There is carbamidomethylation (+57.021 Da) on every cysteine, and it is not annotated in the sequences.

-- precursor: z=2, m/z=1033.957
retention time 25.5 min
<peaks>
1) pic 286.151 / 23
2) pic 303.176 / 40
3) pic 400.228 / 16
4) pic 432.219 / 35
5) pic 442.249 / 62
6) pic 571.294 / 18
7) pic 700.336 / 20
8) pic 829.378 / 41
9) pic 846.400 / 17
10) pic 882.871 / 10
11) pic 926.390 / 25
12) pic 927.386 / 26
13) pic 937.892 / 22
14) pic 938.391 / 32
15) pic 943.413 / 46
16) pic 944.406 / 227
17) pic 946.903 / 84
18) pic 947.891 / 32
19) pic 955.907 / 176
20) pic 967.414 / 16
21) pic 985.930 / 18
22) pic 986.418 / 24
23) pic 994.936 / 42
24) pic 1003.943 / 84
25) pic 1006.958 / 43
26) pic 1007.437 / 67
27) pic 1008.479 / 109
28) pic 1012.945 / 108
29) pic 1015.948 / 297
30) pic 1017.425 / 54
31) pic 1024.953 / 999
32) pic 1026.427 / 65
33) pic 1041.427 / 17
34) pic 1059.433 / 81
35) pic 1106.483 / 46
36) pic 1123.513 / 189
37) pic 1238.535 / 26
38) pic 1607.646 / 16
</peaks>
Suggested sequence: REREEEDDYRQEEQR
How sure: 0.99
Molecular formula: C81H127N29O35
Calculated mass: 2065.9049 Da
Matched intensity: 71%
Bonds covered: 11 of 14
Protein's organism: Homo sapiens
Residues whose order the peaks leave open: Y9-E12
Interpreted peaks:
- 286.15: b2
- 303.18: y2
- 432.22: y3
- 442.25: b3
- 571.29: b4
- 700.34: b5
- 829.38: b6
- 882.87: b13++
- 926.39: b7-H2O
- 927.39: b7-NH3
- 937.89: b14-H2O++
- 938.39: b14-NH3++
- 944.41: b7
- 946.90: b14++
- 955.91: y14++
- 1008.48: y7
- 1024.95: p-H2O++
- 1041.43: b8-H2O
- 1059.43: b8
- 1106.48: y8-NH3
- 1123.51: y8
- 1238.54: y9
- 1607.65: y12-H2O

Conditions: The sample was taken from Homo sapiens. Ion dissociation was performed by HCD.